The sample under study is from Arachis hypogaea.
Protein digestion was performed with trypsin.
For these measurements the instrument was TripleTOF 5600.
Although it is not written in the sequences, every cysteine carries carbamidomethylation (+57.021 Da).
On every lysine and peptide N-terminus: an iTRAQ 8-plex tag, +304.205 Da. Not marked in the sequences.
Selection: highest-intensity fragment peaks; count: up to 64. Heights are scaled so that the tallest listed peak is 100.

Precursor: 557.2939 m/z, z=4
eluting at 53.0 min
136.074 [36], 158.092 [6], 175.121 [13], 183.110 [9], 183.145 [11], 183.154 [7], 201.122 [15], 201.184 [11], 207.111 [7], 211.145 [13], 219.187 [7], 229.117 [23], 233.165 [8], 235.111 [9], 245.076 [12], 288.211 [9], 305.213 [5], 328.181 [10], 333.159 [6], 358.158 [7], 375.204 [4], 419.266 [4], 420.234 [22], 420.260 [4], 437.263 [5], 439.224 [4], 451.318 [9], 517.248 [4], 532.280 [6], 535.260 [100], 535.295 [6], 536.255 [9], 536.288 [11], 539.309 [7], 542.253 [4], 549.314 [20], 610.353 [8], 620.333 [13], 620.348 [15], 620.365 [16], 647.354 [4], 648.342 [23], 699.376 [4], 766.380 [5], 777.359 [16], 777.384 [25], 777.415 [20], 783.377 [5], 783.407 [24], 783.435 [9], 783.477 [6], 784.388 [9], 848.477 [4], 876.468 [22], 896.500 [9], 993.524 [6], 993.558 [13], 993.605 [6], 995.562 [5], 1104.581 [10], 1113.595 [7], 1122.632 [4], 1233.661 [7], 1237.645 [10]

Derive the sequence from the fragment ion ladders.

The precursor ion at m/z 557.2939 carries charge 4+, so its neutral mass is 2225.146 Da.

From a start of water plus a proton (19.018), the y ions read from the C-terminal end:
y1 175.121: +156.103 = R
y 549.314: +374.193 = a gap, left open
y 620.348: +71.034 = A
y 783.407: +163.059 = Y
y 896.500: +113.093 = L/I
y 993.558: +97.058 = P
y 1237.645: +244.087 = possibly D + E, or M(+15.99) + P (order not shown)
MH+ minus the last y ion: 988.51 = a gap, left open

From a start of one proton (1.007), the b ions read from the N-terminal end:
b1 420.234: +419.227 = D with the terminal +304.21
b2 535.260: +115.026 = D
b3 648.342: +113.082 = L/I
b4 777.384: +129.042 = E
b5 876.468: +99.084 = V
b7 1104.581: +228.113 = possibly D + L/I, or E + V, or M + P (order not shown)

b 876.468 plus y 1237.645 differs from the neutral mass plus two protons by 113.05 = L/I
b 1104.581 plus y 1237.645 differs from the neutral mass plus two protons by 115.06 = D
b 1104.581 plus y 993.558 differs from the neutral mass plus two protons by 129.02 = E

Together the steps give DDLEVLDEPLYA[gap 374.193]R, with each open stretch written as its mass. Each L may be isoleucine.

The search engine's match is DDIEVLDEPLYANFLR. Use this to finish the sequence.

Gap 374.193 -> NFL (374.195)
The peptide's calculated mass is 2225.152 Da.

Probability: 99%
Labelled peaks:
136.074	immonium Y
158.092	y1-NH3
175.121	y1
201.122	internal DI-CO
211.145	internal PL
229.117	internal DI
245.076	internal DE
305.213	cleaved tag
358.158	internal DIE
375.204	internal NFL
420.234	b1
517.248	b2-H2O
532.280	y4-NH3
535.260	b2
549.314	y4
620.348	y5
648.342	b3
766.380	y6-NH3
777.384	b4
783.407	y6
876.468	b5
896.500	y7
993.558	y8
1104.581	b7
1237.645	y10